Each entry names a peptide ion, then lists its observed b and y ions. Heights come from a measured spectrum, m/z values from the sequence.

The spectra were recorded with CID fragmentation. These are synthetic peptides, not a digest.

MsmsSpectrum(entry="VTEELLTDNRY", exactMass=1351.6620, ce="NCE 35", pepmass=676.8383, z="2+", mz=[201.123, 330.166, 338.182, 452.225, 459.209, 567.252, 572.293, 576.780, 586.301, 627.304, 668.300, 685.377, 781.384, 786.424, 894.468, 901.451, 1015.494, 1023.511, 1152.553, 1171.595], intensity=[10, 10, 40, 160, 80, 320, 240, 120, 480, 40, 999, 60, 400, 80, 110, 80, 10, 60, 70, 30], annotation=["b2", "b3", "y2", "y3", "b4", "y4", "b5", "y9 2+", "b10 2+", "y10 2+", "y5", "b6", "y6", "b7", "y7", "b8", "b9", "y8", "y9", "b10"])

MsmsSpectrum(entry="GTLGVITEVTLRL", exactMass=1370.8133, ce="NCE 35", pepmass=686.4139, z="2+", mz=[288.203, 329.182, 401.287, 428.250, 502.335, 522.327, 541.334, 550.837, 601.403, 607.379, 620.867, 642.382, 657.903, 730.446, 771.425, 831.493, 870.493, 944.578, 971.541, 1043.646, 1084.625, 1100.667, 1240.726], intensity=[40, 10, 70, 40, 50, 20, 40, 40, 60, 120, 999, 150, 40, 40, 20, 80, 50, 120, 30, 10, 40, 20, 20], annotation=["y2", "b4", "y3", "b5", "y4", "y9 2+", "b6", "y10 2+", "y5", "y11 2+", "b12 2+", "b7", "y12 2+", "y6", "b8", "y7", "b9", "y8", "b10", "y9", "b11", "y10", "b12"])

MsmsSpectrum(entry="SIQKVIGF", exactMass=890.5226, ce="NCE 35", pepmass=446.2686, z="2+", mz=[166.086, 201.123, 223.108, 329.182, 336.192, 346.211, 363.729, 402.753, 435.260, 457.277, 556.345, 563.355, 669.429, 691.414, 726.451], intensity=[80, 290, 270, 70, 110, 240, 10, 60, 50, 20, 140, 180, 380, 999, 90], annotation=["y1", "b2", "y2", "b3", "y3", "y6 2+", "b7 2+", "y7 2+", "y4", "b4", "b5", "y5", "b6", "y6", "b7"])